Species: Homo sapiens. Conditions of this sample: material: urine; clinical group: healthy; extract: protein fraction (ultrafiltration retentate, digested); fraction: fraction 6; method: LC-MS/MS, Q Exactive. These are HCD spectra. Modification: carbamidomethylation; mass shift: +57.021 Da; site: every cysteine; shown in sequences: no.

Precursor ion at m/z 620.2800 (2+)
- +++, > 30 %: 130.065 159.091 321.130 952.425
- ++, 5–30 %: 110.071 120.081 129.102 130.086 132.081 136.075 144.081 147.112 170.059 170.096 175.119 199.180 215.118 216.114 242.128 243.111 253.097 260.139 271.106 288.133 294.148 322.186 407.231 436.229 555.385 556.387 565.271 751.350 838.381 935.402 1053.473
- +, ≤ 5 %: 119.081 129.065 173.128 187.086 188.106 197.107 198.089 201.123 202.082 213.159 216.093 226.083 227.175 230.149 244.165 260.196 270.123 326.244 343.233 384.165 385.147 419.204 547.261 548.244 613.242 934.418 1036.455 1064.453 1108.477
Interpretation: WTNSWENFR, 99%
PTMs: none
Molecular formula: C57H74N16O16
Monoisotopic mass: 1238.5469 Da
Explained intensity: 52%
Protein match: N-acetylgalactosamine-6-sulfatase (GALNS, P34059)
Peak assignments:
m/z 175.12: y1
m/z 322.19: y2
m/z 436.23: y3
m/z 565.27: y4
m/z 751.35: y5
m/z 838.38: y6
m/z 952.43: y7
m/z 1053.47: y8
m/z 288.13: b2
m/z 419.20: y3-17
m/z 547.26: y4-18
m/z 548.24: y4-17
m/z 934.42: y7-18
m/z 935.40: y7-17
m/z 270.12: b2-18
m/z 384.17: b3-18
m/z 385.15: b3-17
m/z 260.14: a2
m/z 202.08: internal NS
m/z 120.08: Imm-F
m/z 159.09: Imm-W